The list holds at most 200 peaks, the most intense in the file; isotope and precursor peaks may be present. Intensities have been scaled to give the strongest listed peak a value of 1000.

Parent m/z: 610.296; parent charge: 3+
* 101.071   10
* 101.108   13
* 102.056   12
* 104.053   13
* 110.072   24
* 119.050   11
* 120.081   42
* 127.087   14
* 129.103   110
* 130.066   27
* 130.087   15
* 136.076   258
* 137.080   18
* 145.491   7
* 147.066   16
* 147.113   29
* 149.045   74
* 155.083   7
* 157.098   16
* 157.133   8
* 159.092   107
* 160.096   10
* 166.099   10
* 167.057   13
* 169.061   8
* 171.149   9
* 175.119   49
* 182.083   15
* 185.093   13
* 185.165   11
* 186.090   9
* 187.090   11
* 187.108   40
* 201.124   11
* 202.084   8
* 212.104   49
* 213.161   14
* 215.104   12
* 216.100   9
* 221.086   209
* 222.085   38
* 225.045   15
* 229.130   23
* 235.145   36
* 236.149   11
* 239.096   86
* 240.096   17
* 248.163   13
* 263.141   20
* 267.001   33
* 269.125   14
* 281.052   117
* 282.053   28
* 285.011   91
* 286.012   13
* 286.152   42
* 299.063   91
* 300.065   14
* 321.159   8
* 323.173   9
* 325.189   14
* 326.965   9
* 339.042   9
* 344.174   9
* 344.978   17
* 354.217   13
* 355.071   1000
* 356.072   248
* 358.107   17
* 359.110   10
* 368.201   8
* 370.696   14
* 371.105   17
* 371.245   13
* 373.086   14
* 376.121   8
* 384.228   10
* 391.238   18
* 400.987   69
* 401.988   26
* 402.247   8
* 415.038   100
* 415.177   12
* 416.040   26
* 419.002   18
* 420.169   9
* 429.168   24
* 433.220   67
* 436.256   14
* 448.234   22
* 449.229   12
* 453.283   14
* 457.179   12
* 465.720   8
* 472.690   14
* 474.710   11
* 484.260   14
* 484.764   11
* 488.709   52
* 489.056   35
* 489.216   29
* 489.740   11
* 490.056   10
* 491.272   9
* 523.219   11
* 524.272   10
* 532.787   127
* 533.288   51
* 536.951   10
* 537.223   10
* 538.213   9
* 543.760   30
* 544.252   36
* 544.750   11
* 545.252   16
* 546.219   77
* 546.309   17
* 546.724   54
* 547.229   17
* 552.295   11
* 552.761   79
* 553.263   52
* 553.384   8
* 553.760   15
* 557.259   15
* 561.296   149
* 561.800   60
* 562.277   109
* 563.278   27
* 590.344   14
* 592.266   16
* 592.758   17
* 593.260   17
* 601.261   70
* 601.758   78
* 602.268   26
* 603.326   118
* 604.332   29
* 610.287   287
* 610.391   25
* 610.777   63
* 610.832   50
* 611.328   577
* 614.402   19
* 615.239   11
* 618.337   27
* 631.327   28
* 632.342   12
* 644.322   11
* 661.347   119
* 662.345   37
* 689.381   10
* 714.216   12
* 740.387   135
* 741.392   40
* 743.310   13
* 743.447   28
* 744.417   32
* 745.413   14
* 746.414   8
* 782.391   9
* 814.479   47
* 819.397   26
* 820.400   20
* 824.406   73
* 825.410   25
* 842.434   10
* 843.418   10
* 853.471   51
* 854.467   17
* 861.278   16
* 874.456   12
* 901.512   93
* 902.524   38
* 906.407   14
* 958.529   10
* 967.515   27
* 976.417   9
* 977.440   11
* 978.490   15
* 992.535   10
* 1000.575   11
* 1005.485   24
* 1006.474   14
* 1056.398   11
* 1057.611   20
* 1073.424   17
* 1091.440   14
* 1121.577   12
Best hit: YVKPSEDWYVNSWR (confident)
PTMs: none; Elemental formula: C86H117N21O24; Theoretical neutral mass: 1827.8580 Da; Intensity explained: 14%; Bond coverage: 8 of 13; Protein: Exoribonuclease II, mitochondrial (DSS1, P39112); Position in protein: 108-121
Peaks accounted for:
mz,ion
101.108,imm(K)
102.056,imm(E)
136.076,imm(Y)
137.080,imm(Y) isotope
159.092,imm(W)
160.096,imm(W) isotope
175.119,y1+
235.145,a2+
236.149,a2+ isotope
263.141,b2+
344.174,y2-NH3+
391.238,b3+
448.234,y3+
562.277,y4+
563.278,y4+ isotope
644.322,y5-NH3+
661.347,y5+
662.345,y5+ isotope
819.397,b7+
820.400,b7+ isotope
824.406,y6+
825.410,y6+ isotope
1005.485,b8+
Likely also present: EMDVLMEPVR/2 at m/z 609.80, with y3+ 371.245, b3+ 376.121, y5+ 631.327, y6+ 744.417

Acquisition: Organism(s): Saccharomyces cerevisiae. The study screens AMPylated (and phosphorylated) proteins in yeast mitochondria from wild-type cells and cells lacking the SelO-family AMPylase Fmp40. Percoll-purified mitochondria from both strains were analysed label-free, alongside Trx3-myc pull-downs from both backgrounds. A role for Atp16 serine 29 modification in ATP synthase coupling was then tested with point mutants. Digest: trypsin. Tandem mass spectra were obtained by HCD.